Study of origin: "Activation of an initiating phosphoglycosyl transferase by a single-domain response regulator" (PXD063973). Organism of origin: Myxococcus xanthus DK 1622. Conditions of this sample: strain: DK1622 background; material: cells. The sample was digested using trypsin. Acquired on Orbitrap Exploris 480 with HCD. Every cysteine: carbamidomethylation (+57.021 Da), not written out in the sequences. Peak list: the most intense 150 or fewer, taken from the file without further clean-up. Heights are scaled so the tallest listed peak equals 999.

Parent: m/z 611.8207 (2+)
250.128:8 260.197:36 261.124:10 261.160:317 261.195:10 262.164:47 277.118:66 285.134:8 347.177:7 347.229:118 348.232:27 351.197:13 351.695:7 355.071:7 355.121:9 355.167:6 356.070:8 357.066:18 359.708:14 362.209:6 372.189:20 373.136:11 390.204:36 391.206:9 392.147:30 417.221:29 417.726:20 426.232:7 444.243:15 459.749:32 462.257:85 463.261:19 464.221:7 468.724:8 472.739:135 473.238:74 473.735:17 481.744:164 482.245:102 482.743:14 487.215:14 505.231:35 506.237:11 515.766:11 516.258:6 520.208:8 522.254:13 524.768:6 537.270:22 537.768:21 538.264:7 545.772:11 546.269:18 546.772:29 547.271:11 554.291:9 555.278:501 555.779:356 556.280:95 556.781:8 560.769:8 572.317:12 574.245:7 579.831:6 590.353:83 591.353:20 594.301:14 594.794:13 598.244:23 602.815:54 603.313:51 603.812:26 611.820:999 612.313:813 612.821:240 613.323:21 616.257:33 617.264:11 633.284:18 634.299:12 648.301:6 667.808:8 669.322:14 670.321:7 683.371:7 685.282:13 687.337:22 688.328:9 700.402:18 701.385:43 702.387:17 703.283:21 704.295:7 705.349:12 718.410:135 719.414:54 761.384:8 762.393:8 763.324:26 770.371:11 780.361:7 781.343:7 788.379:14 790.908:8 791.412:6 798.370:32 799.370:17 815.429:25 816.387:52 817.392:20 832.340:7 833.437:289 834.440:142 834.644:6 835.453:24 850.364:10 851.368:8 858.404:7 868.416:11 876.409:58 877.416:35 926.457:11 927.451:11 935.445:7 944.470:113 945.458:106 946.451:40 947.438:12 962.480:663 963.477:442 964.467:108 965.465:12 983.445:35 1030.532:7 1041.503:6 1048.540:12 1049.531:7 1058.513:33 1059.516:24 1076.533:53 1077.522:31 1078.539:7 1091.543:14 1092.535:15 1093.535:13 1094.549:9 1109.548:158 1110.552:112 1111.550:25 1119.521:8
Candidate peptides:
* LFEDQKDSIK (confidence 99%)
Calculated mass: 1221.6241 Da; Error: +2.2 ppm; Matched intensity: 74%; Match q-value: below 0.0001; From protein: PrkA protein (prkA, Q1D060); Organism: Myxococcus xanthus; Observed mass: 1221.627 Da; Residues whose order the peaks leave open: none
Fragment ions:
611.820  precursor++
962.480  y8
555.278  y9++
963.477  y8 isotope
555.779  y9++ isotope
261.160  b2
833.437  y7
481.744  y8++
1109.548  y9
834.440  y7 isotope
472.739  y8-H2O++
718.410  y6
347.229  y3
944.470  y8-H2O
1110.552  y9 isotope
945.458  y8-NH3
482.245  y8++ isotope
556.280  y9++ 2nd isotope
462.257  y4
590.353  y5
473.238  y8-H2O++ isotope
277.118  internal FE
876.409  b7
602.815  precursor-H2O++
719.414  y6 isotope
1076.533  b9
603.313  precursor-H2O++ isotope
262.164  b2 isotope
701.385  y6-NH3
260.197  y2
390.204  b3
505.231  b4
877.416  b7 isotope
1058.513  b9-H2O
616.257  b5-NH3
392.147  internal FED
417.221  y7++
348.232  y3 isotope
603.812  precursor-H2O++ 2nd isotope
1111.550  y9 2nd isotope
815.429  y7-H2O
1059.516  b9-H2O isotope
417.726  y7++ isotope
591.353  y5 isotope
372.189  b3-H2O
463.261  y4 isotope
546.269  y9-H2O++
633.284  b5
700.402  y6-H2O
702.387  y6-NH3 isotope
444.243  y4-H2O
359.708  y6++
487.215  b4-H2O
482.743  y8++ 2nd isotope
1091.543  y9-H2O
351.197  y6-NH3++
506.237  b4 isotope
373.136  internal EDQ
617.264  b5-NH3 isotope
391.206  b3 isotope
520.208  internal FEDQ
761.384  b6
556.781  y9++ 3rd isotope
858.404  b7-H2O
362.209  a3